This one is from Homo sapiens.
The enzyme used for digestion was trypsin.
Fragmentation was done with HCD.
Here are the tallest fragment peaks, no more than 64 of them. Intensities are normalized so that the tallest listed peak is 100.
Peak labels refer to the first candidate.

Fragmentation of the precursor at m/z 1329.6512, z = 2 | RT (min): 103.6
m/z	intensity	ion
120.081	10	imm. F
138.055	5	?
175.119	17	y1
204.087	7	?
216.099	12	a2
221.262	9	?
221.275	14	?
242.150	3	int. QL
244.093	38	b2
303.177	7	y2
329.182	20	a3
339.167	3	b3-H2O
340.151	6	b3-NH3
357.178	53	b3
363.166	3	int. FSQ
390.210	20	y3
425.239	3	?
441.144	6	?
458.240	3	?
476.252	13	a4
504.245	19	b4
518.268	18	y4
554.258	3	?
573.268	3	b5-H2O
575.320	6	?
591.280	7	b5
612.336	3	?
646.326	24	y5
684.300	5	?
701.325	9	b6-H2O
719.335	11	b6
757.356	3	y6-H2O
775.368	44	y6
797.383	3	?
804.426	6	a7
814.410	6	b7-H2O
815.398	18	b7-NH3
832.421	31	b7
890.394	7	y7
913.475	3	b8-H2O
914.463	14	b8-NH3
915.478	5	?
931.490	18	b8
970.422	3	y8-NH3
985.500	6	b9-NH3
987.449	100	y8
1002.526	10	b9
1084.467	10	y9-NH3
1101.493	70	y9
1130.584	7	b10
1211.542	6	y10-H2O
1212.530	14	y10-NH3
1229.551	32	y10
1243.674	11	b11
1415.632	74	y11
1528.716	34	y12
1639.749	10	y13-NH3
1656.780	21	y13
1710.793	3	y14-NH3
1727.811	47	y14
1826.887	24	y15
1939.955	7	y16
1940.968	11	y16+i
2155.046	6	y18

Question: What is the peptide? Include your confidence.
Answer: NELFSQLVAQLWQNPDEQQSQR
Assignment confidence: 99%
Next best: none in contention

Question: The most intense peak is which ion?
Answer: m/z 987.449 corresponds to y8, i.e. the last 8 residues (PDEQQSQR), charge 1+.

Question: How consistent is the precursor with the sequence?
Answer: Since the calculated m/z is 1329.6490, the error works out to +1.7 ppm.

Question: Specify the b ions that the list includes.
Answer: b2, b3, b4, b5, b6, b7, b8, b9, b10 and b11.

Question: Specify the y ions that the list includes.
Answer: y1, y2, y3, y4, y5, y6, y7, y8, y9, y10, y11, y12, y13, y14, y15, y16 and y18.